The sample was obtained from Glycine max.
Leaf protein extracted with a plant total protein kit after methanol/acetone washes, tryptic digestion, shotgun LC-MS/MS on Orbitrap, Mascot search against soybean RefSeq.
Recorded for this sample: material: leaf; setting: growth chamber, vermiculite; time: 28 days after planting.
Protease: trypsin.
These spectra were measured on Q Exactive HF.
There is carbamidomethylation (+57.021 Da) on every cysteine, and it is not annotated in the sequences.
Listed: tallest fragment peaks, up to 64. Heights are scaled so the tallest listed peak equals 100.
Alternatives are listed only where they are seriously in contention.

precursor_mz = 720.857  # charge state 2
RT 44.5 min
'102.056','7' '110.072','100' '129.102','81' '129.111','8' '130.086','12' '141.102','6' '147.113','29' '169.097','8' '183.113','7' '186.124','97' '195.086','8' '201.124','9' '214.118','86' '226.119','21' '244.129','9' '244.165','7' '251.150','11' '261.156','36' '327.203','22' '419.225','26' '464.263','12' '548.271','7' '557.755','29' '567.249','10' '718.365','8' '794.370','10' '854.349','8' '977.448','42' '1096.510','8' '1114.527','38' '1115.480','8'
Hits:
1. NVIHGSDAVESANK: almost certain
Modifications: none
Molecular formula: C59H97N19O23
Calculated monoisotopic mass: 1439.7005 Da
Intensity explained: 88%
Bonds covered: 9 of 13
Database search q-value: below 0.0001
Residues whose order the peaks leave open: N1-V2, G5-D7, S11-A12
Assignments: immonium H at 110.07 | a2 at 186.12 | b2 at 214.12 | y1-H2O at 129.10 | y10 at 977.45 | y11 at 1114.53 | y2 at 261.16 | y1 at 147.11 | y11++ at 557.76 | y4 at 419.23 | b3 at 327.20 | y1-NH3 at 130.09 | b4 at 464.26 | int(IH) at 251.15 | b8 at 794.37 | y2-NH3 at 244.13 | y7 at 718.37 | y11-H2O at 1096.51 | int(HG) at 195.09 | y5 at 548.27 | immonium E at 102.06